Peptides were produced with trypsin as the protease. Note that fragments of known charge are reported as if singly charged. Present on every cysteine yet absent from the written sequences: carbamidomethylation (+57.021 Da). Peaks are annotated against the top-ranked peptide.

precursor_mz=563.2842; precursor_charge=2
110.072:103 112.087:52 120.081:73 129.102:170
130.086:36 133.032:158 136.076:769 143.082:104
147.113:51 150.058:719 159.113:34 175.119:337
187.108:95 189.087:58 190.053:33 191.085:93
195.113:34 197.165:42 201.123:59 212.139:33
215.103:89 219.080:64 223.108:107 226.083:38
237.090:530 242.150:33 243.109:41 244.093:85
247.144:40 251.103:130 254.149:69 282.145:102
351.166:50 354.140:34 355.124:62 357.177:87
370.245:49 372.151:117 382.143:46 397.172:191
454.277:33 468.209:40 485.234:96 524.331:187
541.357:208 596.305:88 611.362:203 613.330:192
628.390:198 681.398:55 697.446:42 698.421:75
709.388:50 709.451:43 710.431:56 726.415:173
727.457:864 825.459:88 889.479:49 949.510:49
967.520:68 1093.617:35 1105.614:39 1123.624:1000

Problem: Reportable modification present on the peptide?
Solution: None.

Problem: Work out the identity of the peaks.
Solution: Imm-Y 136.076; y1 150.058; y2-H2O 219.080; y2 237.090; internal-QNE-H2O 354.140; internal-NEI 357.177; b3 370.245; internal-QNE 372.151; y3-H2O 382.143; internal-IQNE 485.234; b5-NH3 596.305; b5 613.330; a6 698.421; b6-NH3 709.388; b6 726.415; b7 889.479

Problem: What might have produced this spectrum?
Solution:
- KIQNEIYSM, 99%

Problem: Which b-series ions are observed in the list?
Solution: b3, b5, b6 and b7.